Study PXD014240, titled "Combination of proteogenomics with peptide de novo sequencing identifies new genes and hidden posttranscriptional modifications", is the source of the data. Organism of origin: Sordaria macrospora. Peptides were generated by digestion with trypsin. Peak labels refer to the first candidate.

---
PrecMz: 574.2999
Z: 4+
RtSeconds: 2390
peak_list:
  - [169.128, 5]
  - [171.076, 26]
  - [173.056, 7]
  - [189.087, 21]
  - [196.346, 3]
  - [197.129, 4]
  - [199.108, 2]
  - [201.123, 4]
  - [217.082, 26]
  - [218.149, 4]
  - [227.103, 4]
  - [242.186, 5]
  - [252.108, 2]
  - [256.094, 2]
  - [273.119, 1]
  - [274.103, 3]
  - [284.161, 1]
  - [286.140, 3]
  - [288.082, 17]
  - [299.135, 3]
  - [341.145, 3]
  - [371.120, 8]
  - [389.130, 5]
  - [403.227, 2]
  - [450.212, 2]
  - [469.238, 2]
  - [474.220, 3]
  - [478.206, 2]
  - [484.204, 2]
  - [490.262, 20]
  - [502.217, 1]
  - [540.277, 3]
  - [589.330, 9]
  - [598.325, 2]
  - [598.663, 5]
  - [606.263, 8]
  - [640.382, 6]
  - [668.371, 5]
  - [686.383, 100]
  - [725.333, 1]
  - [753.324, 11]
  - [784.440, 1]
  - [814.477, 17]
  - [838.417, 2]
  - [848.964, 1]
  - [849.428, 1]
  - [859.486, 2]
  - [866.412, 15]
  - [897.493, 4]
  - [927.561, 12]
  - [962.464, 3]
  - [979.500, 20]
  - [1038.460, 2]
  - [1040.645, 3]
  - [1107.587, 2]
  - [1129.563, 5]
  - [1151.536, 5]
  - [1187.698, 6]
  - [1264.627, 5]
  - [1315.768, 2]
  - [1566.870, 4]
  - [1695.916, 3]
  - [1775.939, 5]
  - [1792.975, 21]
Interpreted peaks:
mz,ion
173.056,internal DG
189.087,a2
197.129,internal PV
199.108,internal PE-CO
201.123,y2-NH3
217.082,b2
218.149,y2
227.103,internal PE
242.186,internal LK
252.108,internal NH
256.094,b3-H2O
273.119,internal SGQ
274.103,b3
284.161,internal PVS
286.140,internal GDL
288.082,internal DGD
341.145,internal PEN
371.120,b4-H2O
389.130,b4
403.227,y4
469.238,internal PVSGQ
474.220,a5
478.206,internal PENH
484.204,b5-H2O
490.262,y5
502.217,b5
540.277,internal PVSGQA
589.330,y6
598.325,y16^3+
606.263,internal PENHQ
668.371,y7-H2O
686.383,y7
814.477,y8
927.561,y9
1040.645,y10
1315.768,y12
1566.870,y14
1695.916,y15
1775.939,y16-NH3
1792.975,y16
Proposed peptides:
1. TDGDLPENHQFILKPVSGQAK [99%]
PTMs: none
Molecular formula: C101H160N28O33
Calculated monoisotopic mass: 2293.1703 Da
Error: +0.1 ppm
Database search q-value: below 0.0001
Protein: Vacuolar protein sorting-associated protein (SMACR_09548, A0A8S8ZY54)
Measured neutral mass: 2293.170 Da